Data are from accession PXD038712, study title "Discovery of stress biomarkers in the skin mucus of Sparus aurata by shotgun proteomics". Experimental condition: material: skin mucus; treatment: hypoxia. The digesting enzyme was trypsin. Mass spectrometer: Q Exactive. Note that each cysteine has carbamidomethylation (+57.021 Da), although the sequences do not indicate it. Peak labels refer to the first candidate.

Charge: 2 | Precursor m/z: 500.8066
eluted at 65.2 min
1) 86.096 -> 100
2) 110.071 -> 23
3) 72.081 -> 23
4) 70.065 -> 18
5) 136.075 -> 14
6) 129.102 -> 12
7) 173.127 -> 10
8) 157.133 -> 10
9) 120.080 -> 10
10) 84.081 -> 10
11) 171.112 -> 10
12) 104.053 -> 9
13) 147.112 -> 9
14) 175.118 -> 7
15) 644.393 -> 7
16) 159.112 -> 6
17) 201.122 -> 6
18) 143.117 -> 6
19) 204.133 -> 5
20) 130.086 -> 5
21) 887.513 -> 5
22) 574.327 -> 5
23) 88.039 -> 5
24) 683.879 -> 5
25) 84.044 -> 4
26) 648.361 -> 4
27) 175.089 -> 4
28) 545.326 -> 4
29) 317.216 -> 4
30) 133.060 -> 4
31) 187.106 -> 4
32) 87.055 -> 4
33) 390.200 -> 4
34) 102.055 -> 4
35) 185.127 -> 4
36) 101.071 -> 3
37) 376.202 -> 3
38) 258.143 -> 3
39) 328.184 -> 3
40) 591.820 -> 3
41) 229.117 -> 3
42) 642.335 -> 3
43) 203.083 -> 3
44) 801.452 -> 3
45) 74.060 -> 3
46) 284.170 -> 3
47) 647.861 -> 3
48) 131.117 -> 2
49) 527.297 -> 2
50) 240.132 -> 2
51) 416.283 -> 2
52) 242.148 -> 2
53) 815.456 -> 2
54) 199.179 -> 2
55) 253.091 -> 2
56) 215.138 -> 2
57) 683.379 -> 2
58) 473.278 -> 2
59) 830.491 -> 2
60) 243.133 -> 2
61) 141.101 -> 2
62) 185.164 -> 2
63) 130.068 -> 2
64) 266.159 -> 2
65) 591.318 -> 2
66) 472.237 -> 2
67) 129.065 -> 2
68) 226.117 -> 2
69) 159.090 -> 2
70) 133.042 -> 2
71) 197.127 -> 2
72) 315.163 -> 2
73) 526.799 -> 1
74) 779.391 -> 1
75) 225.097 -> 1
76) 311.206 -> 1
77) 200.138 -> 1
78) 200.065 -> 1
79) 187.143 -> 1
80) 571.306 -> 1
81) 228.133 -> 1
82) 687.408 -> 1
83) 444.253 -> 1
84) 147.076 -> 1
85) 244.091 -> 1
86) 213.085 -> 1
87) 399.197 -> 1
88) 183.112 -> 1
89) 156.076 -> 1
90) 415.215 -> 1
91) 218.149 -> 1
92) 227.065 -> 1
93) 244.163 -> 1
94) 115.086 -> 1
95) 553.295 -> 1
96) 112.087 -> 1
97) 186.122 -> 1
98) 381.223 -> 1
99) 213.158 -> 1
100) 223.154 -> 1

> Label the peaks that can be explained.
147.112 y(1)+ | 204.133 y(2)+ | 317.216 y(3)+ | 416.283 y(4)+ | 545.326 y(5)+ | 644.393 y(6)+ | 830.491 y(8)+ | 887.513 y(9)+ | 171.112 b(2)+ | 258.143 b(3)+ | 129.102 y(1)-H2O+ | 130.086 y(1)-NH3+ | 186.122 y(2)-H2O+ | 187.106 y(2)-NH3+ | 240.132 b(3)-H2O+ | 143.117 a(2)+ | 328.184 internal-VVE | 415.215 internal-SVVE | 72.081 imm(V) | 84.044 imm(E-H2O) | 84.081 imm(K-NH3) | 86.096 imm(L/I) | 102.055 imm(E)

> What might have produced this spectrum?
  IGSVVEVIGK (prob. 99%)
Probable second peptide in the scan: SLNLTALNR (2+, m/z 501.29): 175.118 y(1)+ | 201.122 b(2)+ | 315.163 b(3)+ | 473.278 y(4)+ | 574.327 y(5)+ | 687.408 y(6)+ | 801.452 y(7)+